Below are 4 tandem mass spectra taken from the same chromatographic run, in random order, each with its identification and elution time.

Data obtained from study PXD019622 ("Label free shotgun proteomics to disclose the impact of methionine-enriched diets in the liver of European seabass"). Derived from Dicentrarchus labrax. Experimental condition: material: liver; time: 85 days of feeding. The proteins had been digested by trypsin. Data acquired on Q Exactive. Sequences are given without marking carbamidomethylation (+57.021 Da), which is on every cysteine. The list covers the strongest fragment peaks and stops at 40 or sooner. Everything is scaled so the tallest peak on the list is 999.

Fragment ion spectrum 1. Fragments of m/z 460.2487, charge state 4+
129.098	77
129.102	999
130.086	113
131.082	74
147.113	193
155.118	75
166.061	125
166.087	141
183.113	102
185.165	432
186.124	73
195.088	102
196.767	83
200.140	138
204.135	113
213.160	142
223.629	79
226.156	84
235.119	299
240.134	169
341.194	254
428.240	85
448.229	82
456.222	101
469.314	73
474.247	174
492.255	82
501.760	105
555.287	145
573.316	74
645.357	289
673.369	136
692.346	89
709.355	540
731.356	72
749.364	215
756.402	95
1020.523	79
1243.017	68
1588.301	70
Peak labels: y1 +K (147.113), y2 +G (204.135), y3 +H (341.194), y4 +D (456.222), y5 +V (555.287), y6 +H (692.346), y7 +G (749.364), y10 +GTI (1020.523), b4 (492.255), y1-H2O (129.102), y1-NH3 (130.086), y2-H2O (186.124), y7-H2O (731.356), y10-H2O++ (501.760), b2-H2O (240.134), b4-H2O (474.247), b5-H2O (573.316), internal PHVN (448.229)
Best candidate: EKPHVNIGTIGHVDHGK (very strong)
Retention time: 23.5 min

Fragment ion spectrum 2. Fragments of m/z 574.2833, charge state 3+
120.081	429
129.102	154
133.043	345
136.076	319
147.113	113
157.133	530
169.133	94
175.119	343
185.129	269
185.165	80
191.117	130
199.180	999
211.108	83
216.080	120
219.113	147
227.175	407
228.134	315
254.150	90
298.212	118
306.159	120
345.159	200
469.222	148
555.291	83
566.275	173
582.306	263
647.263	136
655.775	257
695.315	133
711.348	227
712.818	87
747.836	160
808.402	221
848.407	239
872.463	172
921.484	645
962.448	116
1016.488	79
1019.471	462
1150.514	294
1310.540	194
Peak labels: y1 +R (175.119), y2 +M (306.159), y3 +Y (469.222), y4 +L (582.306), y5 +E (711.348), y6 +H (848.407), y7 +N (962.448), y8 +G (1019.471), y9 +M (1150.514), y10 +C (1310.540), y10++ (655.775), y12++ +AL (747.836), b2 +IL (227.175), b3 +A (298.212), y10-NH3++ (647.263), a2 (199.180), internal LA-CO (157.133), internal LA (185.129), internal ALC (345.159), C(cam) immonium (133.043), Y immonium (136.076)
Best candidate: ILALCMGNHELYMR (very strong)
Retention time: 89.2 min

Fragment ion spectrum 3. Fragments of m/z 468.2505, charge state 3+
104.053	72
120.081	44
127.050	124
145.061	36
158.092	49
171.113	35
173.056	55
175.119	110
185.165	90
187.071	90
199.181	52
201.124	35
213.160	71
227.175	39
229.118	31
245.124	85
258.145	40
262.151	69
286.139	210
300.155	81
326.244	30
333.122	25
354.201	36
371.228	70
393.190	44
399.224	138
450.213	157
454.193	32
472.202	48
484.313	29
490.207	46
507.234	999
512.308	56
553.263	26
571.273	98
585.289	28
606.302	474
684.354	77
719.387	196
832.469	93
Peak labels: y1 +R (175.119), y2 +S (262.151), y3 +M (393.190), y4 +G (450.213), y5 +G (507.234), y6 +V (606.302), y7 +L (719.387), y8 +L (832.469), b2 +GD (173.056), b3 +I (286.139), b5 +GE (472.202), b6 +V (571.273), b7 +L (684.354), y1-NH3 (158.092), y2-NH3 (245.124), y5-NH3 (490.207), b5-H2O (454.193), b6-H2O (553.263), a2 (145.061), a3 (258.145), internal IG (171.113), internal VL-CO (185.165), internal GE (187.071), internal LL-CO (199.181), internal DI-CO (201.124), internal VL (213.160), internal LL (227.175), internal DI (229.118), internal IGE (300.155), internal VLL (326.244), internal GGMS (333.122), internal IGEV (399.224), M immonium (104.053)
Best candidate: GDIGEVLLVGGMSR (very strong)
Retention time: 111.5 min

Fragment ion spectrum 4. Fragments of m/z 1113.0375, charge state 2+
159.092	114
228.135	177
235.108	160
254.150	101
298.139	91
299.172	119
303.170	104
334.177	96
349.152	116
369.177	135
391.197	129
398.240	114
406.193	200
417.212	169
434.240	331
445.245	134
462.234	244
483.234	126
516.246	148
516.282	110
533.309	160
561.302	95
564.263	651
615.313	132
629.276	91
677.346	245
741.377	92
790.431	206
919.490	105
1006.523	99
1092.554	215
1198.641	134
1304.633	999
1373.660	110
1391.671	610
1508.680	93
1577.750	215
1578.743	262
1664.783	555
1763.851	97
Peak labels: y4 (406.193), y6 +SA (564.263), y7 +I (677.346), y8 +L (790.431), y11 +SSQ (1092.554), y13 +PD (1304.633), y14 +S (1391.671), y15 +W (1577.750), y16 +S (1664.783), y17 +V (1763.851), b3 +GGI (228.135), b4 +Y (391.197), b5 +A (462.234), b6 +V (561.302), y14-H2O (1373.660), a5 (434.240), a6 (533.309), internal YA (235.108), internal GIY (334.177), W immonium (159.092), y15 13C (1578.743)
Best candidate: GGIYAVSWSPDSSQLISASGDK (very strong)
Retention time: 112.4 min